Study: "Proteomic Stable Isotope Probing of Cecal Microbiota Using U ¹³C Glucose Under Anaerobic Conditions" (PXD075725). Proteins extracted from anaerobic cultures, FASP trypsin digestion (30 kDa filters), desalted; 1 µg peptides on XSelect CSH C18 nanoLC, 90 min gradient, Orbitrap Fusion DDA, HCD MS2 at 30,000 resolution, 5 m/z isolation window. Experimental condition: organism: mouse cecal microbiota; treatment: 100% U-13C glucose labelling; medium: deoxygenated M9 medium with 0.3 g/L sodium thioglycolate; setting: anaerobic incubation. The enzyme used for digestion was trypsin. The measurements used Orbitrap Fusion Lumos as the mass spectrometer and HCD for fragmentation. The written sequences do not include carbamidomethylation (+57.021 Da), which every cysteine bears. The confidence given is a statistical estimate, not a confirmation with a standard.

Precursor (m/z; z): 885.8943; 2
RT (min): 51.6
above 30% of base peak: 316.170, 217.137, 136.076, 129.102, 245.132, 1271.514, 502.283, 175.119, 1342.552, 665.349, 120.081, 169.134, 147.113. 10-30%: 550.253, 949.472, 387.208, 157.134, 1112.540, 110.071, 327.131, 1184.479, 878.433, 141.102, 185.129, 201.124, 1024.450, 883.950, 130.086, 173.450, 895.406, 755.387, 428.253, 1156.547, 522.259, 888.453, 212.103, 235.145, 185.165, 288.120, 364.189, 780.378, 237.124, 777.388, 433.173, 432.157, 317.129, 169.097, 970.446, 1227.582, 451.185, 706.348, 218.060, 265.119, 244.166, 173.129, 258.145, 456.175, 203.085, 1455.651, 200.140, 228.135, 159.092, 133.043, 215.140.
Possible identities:
- IMALASCEDDYPMVR, probability 99%
Chemical formula: C74H119N19O25S3 | Intensity explained: 47% | Bonds covered: 11 of 14 | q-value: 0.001 | Observed mass: 1769.774 Da
Peaks accounted for: 133.04 is C(cam) immonium, 136.08 is Y immonium, 157.13 is int. AL-CO, 175.12 is y1, 185.13 is int. AL, 203.09 is int. MA, 217.14 is a2, 245.13 is b2, 316.17 is b3, 387.21 is int. MALA, 502.28 is y4, 665.35 is y5, 780.38 is y6, 895.41 is y7, 1024.45 is y8, 1184.48 is y9, 1271.51 is y10, 1342.55 is y11
Further peaks fit a co-eluting peptide: CGVDLASVTTDEDYVK [z=2] - 147.11 is y1, 218.06 is b2, 317.13 is b3, 432.16 is b4, 970.45 is y8, 1156.55 is y10, 1227.58 is y11